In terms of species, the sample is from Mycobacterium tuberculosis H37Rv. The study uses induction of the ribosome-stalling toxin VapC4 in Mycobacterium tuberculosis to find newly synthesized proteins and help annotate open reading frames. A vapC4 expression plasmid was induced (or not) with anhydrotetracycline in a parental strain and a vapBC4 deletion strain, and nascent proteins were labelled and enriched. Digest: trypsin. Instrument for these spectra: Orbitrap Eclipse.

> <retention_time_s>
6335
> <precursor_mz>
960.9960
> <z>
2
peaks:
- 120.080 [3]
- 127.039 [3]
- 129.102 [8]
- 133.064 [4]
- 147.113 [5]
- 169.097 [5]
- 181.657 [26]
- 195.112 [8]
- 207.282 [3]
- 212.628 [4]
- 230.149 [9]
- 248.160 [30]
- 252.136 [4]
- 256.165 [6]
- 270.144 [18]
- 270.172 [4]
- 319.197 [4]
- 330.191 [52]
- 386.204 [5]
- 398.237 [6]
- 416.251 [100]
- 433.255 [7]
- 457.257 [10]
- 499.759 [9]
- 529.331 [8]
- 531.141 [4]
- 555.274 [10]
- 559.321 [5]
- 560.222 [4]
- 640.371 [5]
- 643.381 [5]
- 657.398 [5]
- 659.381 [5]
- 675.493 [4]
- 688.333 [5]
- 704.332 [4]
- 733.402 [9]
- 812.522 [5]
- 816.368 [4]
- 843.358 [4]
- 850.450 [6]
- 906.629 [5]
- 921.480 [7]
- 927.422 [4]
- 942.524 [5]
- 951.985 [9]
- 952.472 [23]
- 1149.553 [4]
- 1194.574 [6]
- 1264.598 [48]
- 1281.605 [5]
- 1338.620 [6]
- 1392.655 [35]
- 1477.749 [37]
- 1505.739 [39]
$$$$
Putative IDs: {"(pyro)-QTAPPVRPMTSDQLPATK": "90%"}
Modifications: cyclisation to pyroglutamate on the N-terminus | Formula: C83H137N23O27S | Calculated monoisotopic mass: 1919.9775 Da | Intensity explained: 60% | Protein's organism: Mycobacterium tuberculosis | Residues the ladder does not order: Q1-R7, P8-D12
What each peak is:
- 129.102: y1-H2O
- 147.113: y1
- 169.097: internal-AP
- 195.112: internal-PP
- 230.149: y2-H2O
- 248.160: y2
- 252.136: internal-TAP-H2O
- 270.144: internal-TAP
- 319.197: y3
- 398.237: y4-H2O
- 416.251: y4
- 529.331: y5
- 640.371: y6-NH3
- 657.398: y6
- 733.402: b7
- 951.985: prec-H2O²⁺
- 1264.598: b12
- 1392.655: b13
- 1477.749: a14
- 1505.739: b14